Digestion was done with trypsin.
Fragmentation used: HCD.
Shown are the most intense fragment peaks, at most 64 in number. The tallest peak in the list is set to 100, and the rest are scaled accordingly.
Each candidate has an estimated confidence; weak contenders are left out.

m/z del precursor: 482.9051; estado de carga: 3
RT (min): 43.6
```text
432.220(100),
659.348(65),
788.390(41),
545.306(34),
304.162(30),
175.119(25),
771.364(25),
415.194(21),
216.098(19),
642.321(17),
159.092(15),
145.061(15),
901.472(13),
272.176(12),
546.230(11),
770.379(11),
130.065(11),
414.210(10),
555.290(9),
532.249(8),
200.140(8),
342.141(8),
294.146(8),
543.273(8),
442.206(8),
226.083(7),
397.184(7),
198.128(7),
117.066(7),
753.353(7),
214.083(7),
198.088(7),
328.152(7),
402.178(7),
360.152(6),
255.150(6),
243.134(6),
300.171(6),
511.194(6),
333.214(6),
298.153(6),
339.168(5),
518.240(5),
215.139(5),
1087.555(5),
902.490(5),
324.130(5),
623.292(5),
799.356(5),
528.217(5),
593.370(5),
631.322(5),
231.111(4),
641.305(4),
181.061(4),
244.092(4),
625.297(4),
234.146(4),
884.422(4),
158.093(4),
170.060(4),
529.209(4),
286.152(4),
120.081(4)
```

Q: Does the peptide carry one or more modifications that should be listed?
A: Negative.

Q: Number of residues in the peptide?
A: 12 residues long.

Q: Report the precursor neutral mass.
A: That works out to 1445.693 Da: (m/z − 1.00728) × 3.

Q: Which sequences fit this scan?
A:
#1 GSSQWLENIQER, probability 99%

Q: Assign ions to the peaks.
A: 117.066 is a2 | 145.061 is b2 | 158.093 is y1-NH3 | 159.092 is imm W | 175.119 is y1 | 198.088 is SQ-H2O internal | 214.083 is b3-H2O | 215.139 is LE-CO internal | 216.098 is SQ internal | 226.083 is EN-H2O internal | 243.134 is LE internal | 244.092 is EN internal | 272.176 is WL-CO internal | 286.152 is y2-H2O | 300.171 is WL internal | 304.162 is y2 | 342.141 is b4-H2O | 360.152 is b4 | 402.178 is SQW internal | 414.210 is y3-H2O | 415.194 is y3-NH3 | 432.220 is y3 | 518.240 is a5 | 528.217 is b5-H2O | 529.209 is b5-NH3 | 545.306 is y4 | 546.230 is b5 | 641.305 is b6-H2O | 642.321 is y5-NH3 | 659.348 is y5 | 770.379 is y6-H2O | 771.364 is y6-NH3 | 788.390 is y6 | 901.472 is y7 | 1087.555 is y8

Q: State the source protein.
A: Kinesin-like protein KIF2B (KIF2B, Q8N4N8), residues 615 to 626.

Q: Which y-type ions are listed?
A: y1, y2, y3, y4, y5, y6, y7 and y8.